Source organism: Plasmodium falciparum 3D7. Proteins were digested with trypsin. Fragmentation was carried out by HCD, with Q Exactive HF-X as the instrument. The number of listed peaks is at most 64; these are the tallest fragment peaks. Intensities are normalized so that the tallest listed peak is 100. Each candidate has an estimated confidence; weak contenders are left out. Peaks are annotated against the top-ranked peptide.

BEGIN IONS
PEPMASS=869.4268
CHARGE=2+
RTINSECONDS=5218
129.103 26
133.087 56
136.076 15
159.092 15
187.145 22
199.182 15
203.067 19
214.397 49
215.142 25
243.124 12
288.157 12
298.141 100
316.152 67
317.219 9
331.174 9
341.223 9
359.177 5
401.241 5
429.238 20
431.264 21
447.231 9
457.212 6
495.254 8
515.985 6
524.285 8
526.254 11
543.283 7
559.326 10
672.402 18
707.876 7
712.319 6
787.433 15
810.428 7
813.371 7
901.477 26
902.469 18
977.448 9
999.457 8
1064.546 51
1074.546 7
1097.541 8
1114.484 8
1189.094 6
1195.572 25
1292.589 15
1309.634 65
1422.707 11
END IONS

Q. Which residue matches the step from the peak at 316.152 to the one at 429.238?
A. The gap is 113.086, which matches leucine or isoleucine (L/I), residue mass 113.084.

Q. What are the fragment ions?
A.
317.22,y3
431.26,y4
559.33,y5
672.40,y6
787.43,y7
901.48,y8
1064.55,y9
1195.57,y10
1309.63,y11
1422.71,y12
203.07,b2
316.15,b3
429.24,b4
543.28,b5
129.10,y1-H2O
1292.59,y11-NH3
298.14,b3-H2O
526.25,b5-NH3
288.16,a3
401.24,a4
359.18,int. INM
136.08,immonium Y

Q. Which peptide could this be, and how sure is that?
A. DSLINMYNDLQNGLK
P(correct): 99%

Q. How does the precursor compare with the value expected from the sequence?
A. We calculate m/z 869.4274, so the error is -0.7 ppm.

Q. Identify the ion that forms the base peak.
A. The ion observed at m/z 298.141 is b3-H2O. It represents the first 3 residues (DSL), charge 1+ after loss of water.